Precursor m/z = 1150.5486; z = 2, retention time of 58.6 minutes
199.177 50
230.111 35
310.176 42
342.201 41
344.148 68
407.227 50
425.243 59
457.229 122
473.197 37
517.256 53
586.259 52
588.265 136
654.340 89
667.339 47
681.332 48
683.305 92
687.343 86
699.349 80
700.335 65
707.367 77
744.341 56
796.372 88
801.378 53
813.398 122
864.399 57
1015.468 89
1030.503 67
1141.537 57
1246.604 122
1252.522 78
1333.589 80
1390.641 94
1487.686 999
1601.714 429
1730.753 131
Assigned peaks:
- 310.176: y2
- 588.265: y4
- 687.343: y5
- 1030.503: y8
- 1246.604: y10
- 1333.589: y11
- 1390.641: y12
- 1487.686: y13
- 744.341: y13++
- 1601.714: y14
- 801.378: y14++
- 1730.753: y15
- 342.201: b3
- 457.229: b4
- 699.349: b6
- 813.398: b7
- 1141.537: b11
- 796.372: b7-NH3
- 199.177: a2
Top candidate: LLDDLENPGSSETEIVDYYK (99%)
Modified residues: none | Formula: C101H154N22O39 | Explained intensity: 74% | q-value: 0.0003 | From protein: HMG-coA reductase degradation 3, isoform A (Hrd3, Q9V415) | Residues: 306-325 | Precursor neutral mass: 2299.083 Da | Residues whose order the peaks leave open: L1-D3, T13-I15, D17-Y18, Y19-K20

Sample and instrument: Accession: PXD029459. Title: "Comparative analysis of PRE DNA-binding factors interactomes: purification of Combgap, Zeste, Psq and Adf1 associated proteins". Material from Drosophila melanogaster was analysed. Affinity purification coupled to mass spectrometry was used to identify proteins associated with four Polycomb Response Element DNA-binding factors (Combgap, Psq, Zeste and Adf1) in Drosophila. Nuclear extracts from S2 cells were immunoprecipitated with polyclonal antibodies against each factor or with non-immune rabbit IgG as a control, each in triplicate. Sample details: strain: S2 cells; material: nuclear extract; extract: immunoprecipitation eluate. The digest was prepared with trypsin. MS instrument: Orbitrap Fusion Lumos.